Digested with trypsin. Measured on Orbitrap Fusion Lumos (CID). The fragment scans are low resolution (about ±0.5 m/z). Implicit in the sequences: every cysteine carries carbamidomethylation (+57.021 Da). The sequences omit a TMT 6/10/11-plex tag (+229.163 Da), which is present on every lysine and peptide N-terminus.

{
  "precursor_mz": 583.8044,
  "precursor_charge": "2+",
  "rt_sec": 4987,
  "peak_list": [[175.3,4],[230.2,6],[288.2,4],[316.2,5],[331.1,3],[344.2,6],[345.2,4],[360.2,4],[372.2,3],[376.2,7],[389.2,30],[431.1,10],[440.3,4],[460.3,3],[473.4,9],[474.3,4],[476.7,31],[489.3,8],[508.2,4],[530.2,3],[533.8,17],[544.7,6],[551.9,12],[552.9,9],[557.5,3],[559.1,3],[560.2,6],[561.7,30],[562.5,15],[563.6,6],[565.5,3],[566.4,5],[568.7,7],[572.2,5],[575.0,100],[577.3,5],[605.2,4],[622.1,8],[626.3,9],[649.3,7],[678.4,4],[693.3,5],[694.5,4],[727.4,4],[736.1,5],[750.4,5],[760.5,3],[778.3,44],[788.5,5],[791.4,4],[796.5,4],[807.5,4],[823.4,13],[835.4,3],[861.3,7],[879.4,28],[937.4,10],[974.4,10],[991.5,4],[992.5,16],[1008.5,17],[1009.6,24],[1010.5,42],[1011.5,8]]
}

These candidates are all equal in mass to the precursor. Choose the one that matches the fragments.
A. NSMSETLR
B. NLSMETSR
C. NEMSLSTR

A
The b and y ions that match come to 13 for A, 5 for B and 8 for C.

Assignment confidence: 0.99
Fragment annotation:
288.2	y2
316.2	a1
344.2	b1
372.2	y3-NH3
389.2	y3
431.1	b2
575.0	parent-H2O++
605.2	y5
649.3	b4
778.3	b5
823.4	y7
861.3	b6-H2O
879.4	b6
974.4	b7-H2O
992.5	b7